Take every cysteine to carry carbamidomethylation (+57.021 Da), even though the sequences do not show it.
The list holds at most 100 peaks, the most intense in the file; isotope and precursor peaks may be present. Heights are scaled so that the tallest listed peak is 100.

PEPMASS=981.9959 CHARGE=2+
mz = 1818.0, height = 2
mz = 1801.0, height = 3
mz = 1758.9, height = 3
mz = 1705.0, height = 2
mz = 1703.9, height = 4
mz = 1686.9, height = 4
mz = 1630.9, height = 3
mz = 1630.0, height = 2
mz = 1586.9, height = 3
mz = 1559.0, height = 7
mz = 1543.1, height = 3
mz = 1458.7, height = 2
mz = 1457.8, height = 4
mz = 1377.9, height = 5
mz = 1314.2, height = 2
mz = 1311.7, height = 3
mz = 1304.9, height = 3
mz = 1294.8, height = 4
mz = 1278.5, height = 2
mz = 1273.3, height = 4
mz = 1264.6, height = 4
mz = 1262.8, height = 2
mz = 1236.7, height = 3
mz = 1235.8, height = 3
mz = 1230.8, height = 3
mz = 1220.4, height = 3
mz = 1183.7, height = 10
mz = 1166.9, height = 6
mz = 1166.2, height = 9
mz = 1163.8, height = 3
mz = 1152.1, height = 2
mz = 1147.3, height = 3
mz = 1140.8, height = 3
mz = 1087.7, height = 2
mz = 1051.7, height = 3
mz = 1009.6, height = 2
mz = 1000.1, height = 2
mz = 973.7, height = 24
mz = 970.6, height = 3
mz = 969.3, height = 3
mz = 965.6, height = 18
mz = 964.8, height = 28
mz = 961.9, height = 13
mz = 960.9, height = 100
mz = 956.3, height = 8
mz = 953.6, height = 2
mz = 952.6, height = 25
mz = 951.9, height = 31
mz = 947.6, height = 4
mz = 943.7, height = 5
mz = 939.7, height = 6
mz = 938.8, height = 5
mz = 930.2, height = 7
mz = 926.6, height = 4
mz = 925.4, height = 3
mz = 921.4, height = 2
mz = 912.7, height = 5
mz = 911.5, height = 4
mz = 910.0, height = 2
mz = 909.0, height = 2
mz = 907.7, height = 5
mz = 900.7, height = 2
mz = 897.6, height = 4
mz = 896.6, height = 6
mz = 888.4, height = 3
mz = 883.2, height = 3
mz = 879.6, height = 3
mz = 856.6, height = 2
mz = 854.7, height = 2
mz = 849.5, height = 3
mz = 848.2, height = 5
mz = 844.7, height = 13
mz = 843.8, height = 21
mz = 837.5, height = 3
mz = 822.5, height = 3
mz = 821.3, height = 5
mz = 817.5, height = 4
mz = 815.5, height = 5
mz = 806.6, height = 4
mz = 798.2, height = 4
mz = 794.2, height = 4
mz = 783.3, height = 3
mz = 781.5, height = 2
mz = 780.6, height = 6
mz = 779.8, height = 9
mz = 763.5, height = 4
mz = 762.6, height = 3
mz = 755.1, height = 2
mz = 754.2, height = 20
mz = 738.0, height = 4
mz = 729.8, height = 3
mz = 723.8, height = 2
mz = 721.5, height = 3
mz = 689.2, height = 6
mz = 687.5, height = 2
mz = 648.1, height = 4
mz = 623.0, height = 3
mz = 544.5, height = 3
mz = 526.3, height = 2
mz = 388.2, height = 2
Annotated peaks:
mz,ion
388.2,y4+
754.2,y13++
1009.6,y9+
1051.7,b9-NH3+
1183.7,b10+
1311.7,b11+
1377.9,y12+
ID: [+43.0058]-QAVDEVLRNDQYTAGIK 85%
Monoisotopic mass: 1961.9807 Da; Matched intensity: 7%; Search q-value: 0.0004; Protein's organism: Bacillus subtilis; Observed mass: 1961.977 Da; Order taken from the database: Q1-D4, V6-R8, N9-D10, Y12-T13, A14-K17

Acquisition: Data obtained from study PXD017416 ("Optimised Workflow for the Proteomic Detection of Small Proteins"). The sample was sourced from Bacillus subtilis subsp. subtilis str. 168. Digest: trypsin. Peptides were fragmented with CID. Fragments were measured at unit resolution, so match them within 0.5 m/z.